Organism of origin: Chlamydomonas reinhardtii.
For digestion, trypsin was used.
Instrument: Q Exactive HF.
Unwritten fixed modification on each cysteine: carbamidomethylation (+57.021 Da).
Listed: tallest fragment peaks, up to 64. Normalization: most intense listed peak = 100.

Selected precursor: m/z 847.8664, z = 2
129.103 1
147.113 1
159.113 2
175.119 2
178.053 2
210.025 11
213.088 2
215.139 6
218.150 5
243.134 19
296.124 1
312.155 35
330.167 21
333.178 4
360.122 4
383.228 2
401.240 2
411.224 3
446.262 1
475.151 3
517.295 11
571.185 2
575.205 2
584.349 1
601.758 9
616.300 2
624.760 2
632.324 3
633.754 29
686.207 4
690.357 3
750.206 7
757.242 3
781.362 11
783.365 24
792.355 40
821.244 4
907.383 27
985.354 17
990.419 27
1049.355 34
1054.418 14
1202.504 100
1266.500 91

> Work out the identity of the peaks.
[(129.10, "y1-H2O"), (147.11, "y1"), (213.09, "internal PD"), (215.14, "a2"), (218.15, "y2"), (243.13, "b2"), (312.16, "b3-H2O"), (330.17, "b3"), (333.18, "y3"), (360.12, "internal PDM[Oxidation]"), (411.22, "b4-H2O"), (446.26, "y4"), (475.15, "internal PDM[Oxidation]N[Deamidated]"), (517.30, "y5"), (601.76, "y11-CH4SO++"), (632.32, "y6"), (633.75, "y11++"), (750.21, "internal PDM[Oxidation]N[Deamidated]CD"), (792.36, "y7"), (907.38, "y8"), (990.42, "y9-CH4SO"), (1054.42, "y9"), (1202.50, "y11-CH4SO"), (1266.50, "y11")]

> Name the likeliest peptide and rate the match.
LESVPDM[Oxidation]N[Deamidated]CDALDAK [very strong]

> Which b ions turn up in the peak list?
b2 and b3.

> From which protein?
Long-chain-fatty-acid--CoA ligase (CHLRE_13g566650v5, A0A2K3CZB0), residues 453 to 467.

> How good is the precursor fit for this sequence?
+0.4 ppm, based on a calculated m/z of 847.8660.